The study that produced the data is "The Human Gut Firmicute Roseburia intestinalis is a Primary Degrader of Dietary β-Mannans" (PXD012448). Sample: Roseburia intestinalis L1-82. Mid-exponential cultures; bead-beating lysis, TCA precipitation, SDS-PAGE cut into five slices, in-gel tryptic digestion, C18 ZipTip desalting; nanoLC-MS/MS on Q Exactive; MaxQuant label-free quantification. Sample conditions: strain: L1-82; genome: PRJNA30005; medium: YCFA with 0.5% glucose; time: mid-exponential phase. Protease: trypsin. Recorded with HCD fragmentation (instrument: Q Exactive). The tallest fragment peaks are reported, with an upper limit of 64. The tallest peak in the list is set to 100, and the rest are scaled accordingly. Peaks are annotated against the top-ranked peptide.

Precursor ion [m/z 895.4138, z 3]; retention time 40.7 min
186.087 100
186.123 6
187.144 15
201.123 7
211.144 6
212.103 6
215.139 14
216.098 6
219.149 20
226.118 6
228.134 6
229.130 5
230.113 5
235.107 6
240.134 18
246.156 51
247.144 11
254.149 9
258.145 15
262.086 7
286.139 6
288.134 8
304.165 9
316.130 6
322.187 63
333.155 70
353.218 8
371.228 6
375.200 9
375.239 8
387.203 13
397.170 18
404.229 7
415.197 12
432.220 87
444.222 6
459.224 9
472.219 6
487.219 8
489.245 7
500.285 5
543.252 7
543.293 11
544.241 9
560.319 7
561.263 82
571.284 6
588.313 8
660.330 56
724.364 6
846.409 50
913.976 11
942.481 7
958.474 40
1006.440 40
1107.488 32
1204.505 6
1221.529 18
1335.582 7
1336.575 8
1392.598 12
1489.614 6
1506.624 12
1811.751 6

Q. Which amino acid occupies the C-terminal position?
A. Arginine (R).

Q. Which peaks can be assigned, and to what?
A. y2 = 246.156 | y3 = 375.200 | y5 = 561.263 | y6 = 660.330 | y7 = 846.409 | y8 = 1006.440 | y9 = 1107.488 | y10 = 1221.529 | y11 = 1335.582 | y12 = 1392.598 | y16 = 1811.751 | b2 = 186.087 | b3 = 333.155 | b4 = 432.220 | b5 = 489.245 | b6 = 588.313 | y2-NH3 = 229.130 | y5-H2O = 543.252 | y5-NH3 = 544.241 | y10-NH3 = 1204.505 | y13-NH3 = 1489.614 | b3-NH3 = 316.130 | b4-NH3 = 415.197 | b5-NH3 = 472.219 | b6-NH3 = 571.284 | a4 = 404.229 | a6 = 560.319 | TL-CO internal = 187.144 | VT internal = 201.123 | ATG-H2O internal = 212.103 | TL internal = 215.139 | NT internal = 216.098 | FV-CO internal = 219.149 | ATG internal = 230.113 | GVT-H2O internal = 240.134 | FV internal = 247.144 | GVT internal = 258.145 | M(+15.99)N internal = 262.086 | VEG internal = 286.139 | FVG internal = 304.165 | GVTL internal = 371.228 | y11 iso1 = 1336.575

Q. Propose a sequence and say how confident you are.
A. GQFVGVTLATGM(+15.99)NGNNTC(+57.02)WVEGEAR, 0.99

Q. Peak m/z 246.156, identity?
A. The ion at m/z 246.156 is y2, corresponding to the last 2 residues (AR), charge 1+.

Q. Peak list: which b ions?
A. b2, b3, b4, b5 and b6.

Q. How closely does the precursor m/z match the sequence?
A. Error +2.9 ppm vs. calculated m/z 895.4112.